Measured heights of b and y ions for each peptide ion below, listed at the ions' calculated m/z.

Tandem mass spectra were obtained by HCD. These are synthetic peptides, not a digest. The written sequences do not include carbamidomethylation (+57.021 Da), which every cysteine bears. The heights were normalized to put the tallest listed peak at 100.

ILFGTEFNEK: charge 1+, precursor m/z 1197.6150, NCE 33
147.11	16	y1
227.18	42	b2
276.16	17	y2
390.20	65	y3
532.31	9	b5
537.27	100	y4
661.36	15	b6
666.31	37	y5
767.36	22	y6
824.38	50	y7
971.45	60	y8
1051.51	10	b9
1084.53	15	y9

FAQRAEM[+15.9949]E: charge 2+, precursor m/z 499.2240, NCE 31
148.06	51	y1
219.11	50	b2
295.10	45	y2
352.18	12	b6²⁺
425.69	25	y7²⁺
503.27	14	b4
651.28	23	y5
703.35	89	b6
779.34	100	y6
850.37	97	y7

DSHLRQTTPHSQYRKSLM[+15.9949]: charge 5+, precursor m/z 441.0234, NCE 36
166.05	100	y1
203.07	21	b2
279.14	9	y2
305.16	17	b5²⁺
340.13	27	b3
366.17	1	y3
389.20	9	y9³⁺
391.86	14	b10³⁺
407.22	14	y6²⁺
419.71	38	b7²⁺
420.87	3	b11³⁺
421.55	24	y10³⁺
470.24	53	b8²⁺
471.25	18	y7²⁺
494.26	13	y4
514.76	92	y8²⁺
518.76	4	b9²⁺
583.29	28	y9²⁺
587.29	6	b10²⁺
609.31	4	b5
621.33	14	y15³⁺
631.82	28	y10²⁺
641.66	4	b16³⁺
813.43	4	y6
939.46	4	b8
941.49	3	y7
1028.52	4	y8

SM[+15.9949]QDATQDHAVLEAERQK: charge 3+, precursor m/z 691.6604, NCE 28
147.11	2	y1
235.07	34	b2
363.13	6	b3
431.27	3	y3
478.16	6	b4
551.22	5	b10²⁺
590.83	9	y10²⁺
631.35	9	y5
648.34	8	y11²⁺
657.29	2	b12²⁺
712.37	9	y12²⁺
760.39	9	y6
762.89	23	y13²⁺
798.41	37	y14²⁺
855.92	63	y15²⁺
873.48	14	y7
919.95	100	y16²⁺
972.55	8	y8
1043.58	5	y9
1180.64	5	y10

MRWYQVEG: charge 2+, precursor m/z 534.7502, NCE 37
205.08	6	y2
288.15	15	b2
319.15	2	b4²⁺
383.18	5	b5²⁺
474.23	12	b3
637.29	40	b4
765.35	100	b5
864.42	18	b6

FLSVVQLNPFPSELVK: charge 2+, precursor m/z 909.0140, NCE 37
147.11	9	y1
246.18	9	y2
261.16	58	b2
348.19	35	b3
359.27	11	y3
447.26	8	b4
458.76	2	y8²⁺
488.31	9	y4
546.33	4	b5
572.32	1	y10²⁺
575.34	6	y5
672.39	100	y6
674.39	6	b6
787.47	1	b7
819.46	12	y7
916.51	57	y8
1030.56	19	y9
1143.64	9	y10
1145.64	1	b10
1271.70	4	y11
1370.77	5	y12

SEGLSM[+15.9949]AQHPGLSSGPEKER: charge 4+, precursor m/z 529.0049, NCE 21
217.08	23	b2
274.10	5	b3
387.19	4	b4
498.25	2	y14³⁺
547.27	4	y15³⁺
576.28	37	y16³⁺
578.80	2	y11²⁺
613.97	6	y17³⁺
632.98	100	y18³⁺
675.99	1	y19³⁺
746.88	1	y14²⁺
863.91	1	y16²⁺

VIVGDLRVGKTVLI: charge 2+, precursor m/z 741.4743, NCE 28
213.16	100	b2
245.19	21	y2
312.23	13	b3
369.25	2	b4
445.30	3	y4
484.28	9	b5
499.84	9	y9²⁺
519.33	3	b10²⁺
569.85	49	b11²⁺
573.40	2	y5
585.86	8	y11²⁺
597.36	5	b6
619.39	39	b12²⁺
630.42	3	y6
635.40	47	y12²⁺
675.93	33	b13²⁺
691.94	16	y13²⁺
729.49	4	y7
753.46	12	b7
852.53	5	b8
885.59	5	y8
909.55	6	b9
998.67	15	y9
1037.65	12	b10
1113.70	5	y10
1138.69	57	b11
1170.72	27	y11
1237.76	11	b12
1269.79	39	y12

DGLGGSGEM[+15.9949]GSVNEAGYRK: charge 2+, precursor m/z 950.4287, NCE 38
147.11	5	y1
173.06	13	b2
286.14	14	b3
303.21	18	y2
343.16	8	b4
400.18	5	b5
487.21	5	b6
523.30	50	y4
540.78	3	y10²⁺
594.34	81	y5
614.29	6	y11²⁺
673.28	4	b8
723.38	35	y6
750.84	3	y14²⁺
837.42	81	y7
936.49	43	y8
1023.52	36	y9
1080.54	100	y10
1227.58	12	y11
1413.64	5	y13
1614.72	2	y16

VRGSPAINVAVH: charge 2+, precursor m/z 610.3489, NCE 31
156.08	100	y1
255.15	27	y2
256.18	2	b2
326.18	11	y3
341.21	2	b7²⁺
398.23	23	b8²⁺
400.23	2	b4
425.25	5	y4
447.76	28	b9²⁺
483.28	14	b10²⁺
532.81	1	b11²⁺
539.29	3	y5
568.32	4	b6
681.40	8	b7
795.45	22	b8
820.47	2	y8
894.52	9	b9
964.52	2	y10
965.55	32	b10
1064.62	56	b11

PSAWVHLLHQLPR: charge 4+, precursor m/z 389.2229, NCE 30
175.12	45	y1
185.09	7	b2
256.13	19	b3
272.17	100	y2
325.69	42	y5²⁺
338.54	18	y8³⁺
339.67	22	b6²⁺
382.23	5	y6²⁺
385.26	41	y3
396.21	15	b7²⁺
428.24	14	b11³⁺
433.59	5	y10³⁺
438.77	17	y7²⁺
442.21	15	b4
507.30	100	y8²⁺
513.31	61	y4
521.29	8	b9²⁺
541.28	5	b5
556.84	22	y9²⁺
641.86	6	b11²⁺
649.88	16	y10²⁺
650.37	59	y5
678.34	6	b6
763.46	58	y6
791.42	7	b7
876.54	39	y7

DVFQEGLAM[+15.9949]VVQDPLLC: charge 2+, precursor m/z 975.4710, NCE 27
179.05	71	y1
215.10	10	b2
292.13	100	y2
362.17	8	b3
490.23	9	b4
502.27	95	y4
617.30	28	y5
619.27	16	b5
676.29	10	b6
745.35	29	y6
789.38	25	b7
844.42	21	y7
860.41	27	b8
943.49	7	y8
1007.45	30	b9
1090.53	9	y9
1106.52	35	b10
1161.56	10	y10
1205.59	35	b11
1331.67	4	y12
1333.65	9	b12
1448.67	26	b13
1460.71	3	y13
1658.81	5	b15

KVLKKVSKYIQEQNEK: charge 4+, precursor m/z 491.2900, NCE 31
147.11	41	y1
228.17	6	b2
276.16	12	y2
299.23	29	b5²⁺
341.25	18	b3
348.76	18	b6²⁺
388.18	6	y6²⁺
390.20	35	y3
396.60	18	b10³⁺
439.29	6	b11³⁺
469.35	41	b4
482.30	18	b12³⁺
498.60	35	y12³⁺
518.26	47	y4
524.99	6	b13³⁺
537.86	18	b9²⁺
541.30	18	y13³⁺
579.00	59	y14³⁺
590.30	12	y9²⁺
594.40	18	b10²⁺
606.02	12	b15³⁺
612.02	100	y15³⁺
633.82	59	y10²⁺
647.30	82	y5
658.43	12	b11²⁺
683.35	65	y11²⁺
722.95	12	b12²⁺
747.40	29	y12²⁺
775.36	41	y6
811.45	6	y13²⁺
888.44	12	y7
1051.51	12	y8

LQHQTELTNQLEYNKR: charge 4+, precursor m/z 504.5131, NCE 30
175.12	15	y1
242.15	7	b2
254.14	3	b4²⁺
290.66	19	y4²⁺
303.21	5	y2
304.66	7	b5²⁺
355.19	20	y5²⁺
355.52	1	y8³⁺
369.18	17	b6²⁺
379.21	15	b3
389.20	4	y9³⁺
411.73	19	y6²⁺
417.26	11	y3
425.72	4	b7²⁺
426.90	1	y10³⁺
475.76	15	y7²⁺
476.25	12	b8²⁺
507.27	10	b4
532.78	56	y8²⁺
533.27	36	b9²⁺
580.32	60	y4
583.30	100	y9²⁺
591.97	8	y14³⁺
597.30	8	b10²⁺
608.32	14	b5
634.65	2	y15³⁺
639.84	59	y10²⁺
704.36	14	y11²⁺
709.36	84	y5
737.36	39	b6
754.89	6	y12²⁺
818.92	6	y13²⁺
822.45	48	y6
850.44	11	b7
950.51	12	y7
951.49	8	b8
1064.55	8	y8
1065.53	6	b9
1165.60	2	y9